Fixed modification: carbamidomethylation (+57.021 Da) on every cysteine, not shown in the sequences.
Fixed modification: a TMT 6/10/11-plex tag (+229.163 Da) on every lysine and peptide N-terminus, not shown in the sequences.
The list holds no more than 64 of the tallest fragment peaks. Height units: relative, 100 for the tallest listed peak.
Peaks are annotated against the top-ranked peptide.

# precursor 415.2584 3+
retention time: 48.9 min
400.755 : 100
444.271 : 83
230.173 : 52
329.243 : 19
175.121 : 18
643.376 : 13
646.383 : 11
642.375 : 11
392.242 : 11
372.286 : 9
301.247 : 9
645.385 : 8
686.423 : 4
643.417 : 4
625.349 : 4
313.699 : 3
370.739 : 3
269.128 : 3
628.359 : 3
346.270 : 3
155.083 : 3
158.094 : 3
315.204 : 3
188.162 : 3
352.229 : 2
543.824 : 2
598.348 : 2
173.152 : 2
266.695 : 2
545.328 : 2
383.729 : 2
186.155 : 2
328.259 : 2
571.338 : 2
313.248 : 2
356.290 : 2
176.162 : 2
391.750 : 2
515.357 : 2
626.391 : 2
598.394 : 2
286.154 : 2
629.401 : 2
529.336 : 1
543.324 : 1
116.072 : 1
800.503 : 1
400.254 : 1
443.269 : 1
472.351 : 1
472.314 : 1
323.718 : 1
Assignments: 175.121 y1 +R, 266.695 y2 2+ +K, 323.718 y3 2+ +N, 352.229 y4 2+ +G, 800.503 y5 +P, 400.755 y5 2+, 329.243 b1 +V, 444.271 b2 +D, 598.348 b4 +PG, 158.094 y1-NH3, 515.357 y2-NH3, 629.401 y3-NH3, 315.204 y3-NH3 2+, 686.423 y4-NH3, 392.242 y5-NH3 2+, 301.247 a1, 155.083 internal PG, 269.128 internal PGN, 472.314 internal NK, 529.336 internal GNK, 626.391 internal PGNK, 230.173 whole tag
Best match: VDPGNKR (almost certain)
Calculated mass: 1242.7450 Da; Intensity explained: 75%; Bond coverage: 6 of 6; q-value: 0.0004; Precursor neutral mass: 1242.753 Da; Order not shown by the fragments: none

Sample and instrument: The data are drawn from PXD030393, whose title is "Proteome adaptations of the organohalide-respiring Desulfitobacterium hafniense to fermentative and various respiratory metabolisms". The sample was taken from Desulfitobacterium hafniense DCB-2. Conditions of this sample: strain: DCB-2; material: cells; extract: OFF-Gel peptide fraction; fraction: 12. Proteolysis: trypsin. Instrument: Orbitrap Fusion Lumos (fragmentation by HCD).